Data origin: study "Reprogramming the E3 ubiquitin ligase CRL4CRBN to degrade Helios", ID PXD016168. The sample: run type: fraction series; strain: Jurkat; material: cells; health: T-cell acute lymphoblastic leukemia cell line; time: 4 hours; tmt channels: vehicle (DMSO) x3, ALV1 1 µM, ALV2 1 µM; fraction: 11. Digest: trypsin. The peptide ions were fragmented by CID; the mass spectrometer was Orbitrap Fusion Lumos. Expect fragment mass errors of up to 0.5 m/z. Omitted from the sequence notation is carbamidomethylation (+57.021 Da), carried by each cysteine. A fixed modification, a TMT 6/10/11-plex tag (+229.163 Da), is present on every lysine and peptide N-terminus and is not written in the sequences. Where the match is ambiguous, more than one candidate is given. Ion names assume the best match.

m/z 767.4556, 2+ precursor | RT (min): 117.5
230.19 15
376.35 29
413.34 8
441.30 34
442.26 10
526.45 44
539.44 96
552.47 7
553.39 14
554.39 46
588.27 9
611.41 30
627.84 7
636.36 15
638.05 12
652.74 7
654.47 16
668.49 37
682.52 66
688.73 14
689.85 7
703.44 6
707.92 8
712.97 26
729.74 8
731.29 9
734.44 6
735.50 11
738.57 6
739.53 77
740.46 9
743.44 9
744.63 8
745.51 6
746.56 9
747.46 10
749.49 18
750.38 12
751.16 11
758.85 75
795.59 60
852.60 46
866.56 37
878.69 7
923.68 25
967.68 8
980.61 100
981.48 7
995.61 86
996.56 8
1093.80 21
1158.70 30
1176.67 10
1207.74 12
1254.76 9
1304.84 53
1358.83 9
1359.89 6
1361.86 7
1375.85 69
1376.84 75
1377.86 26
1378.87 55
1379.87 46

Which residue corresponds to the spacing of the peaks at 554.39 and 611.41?
The gap equals 57.02 and corresponds to glycine (G), which has a residue mass of 57.02.

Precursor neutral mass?
It comes to 1532.897 Da, via (m/z − 1.00728) × 2.

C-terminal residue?
Lysine, written K.

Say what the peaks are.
{"y7": 980.61, "y2": 539.44, "b8": 995.61, "y4": 739.53, "p-H2O++": 758.85, "b5": 682.52, "b6": 795.59, "y5": 852.60, "b3": 554.39, "a3": 526.45, "b7": 866.56, "y3": 668.49, "b2": 441.30, "b4": 611.41, "b9": 1158.70, "y1": 376.35, "y6": 923.68, "y8": 1093.80, "a5": 654.47, "y9": 1207.74, "b2 iso1": 442.26, "y4 iso1": 740.46, "a8": 967.68, "a2": 413.34, "b8 iso1": 996.56, "y7 iso1": 981.48}

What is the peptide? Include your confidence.
#1 PNLGAIAEYK (firm)

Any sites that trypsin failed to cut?
No missed cleavages.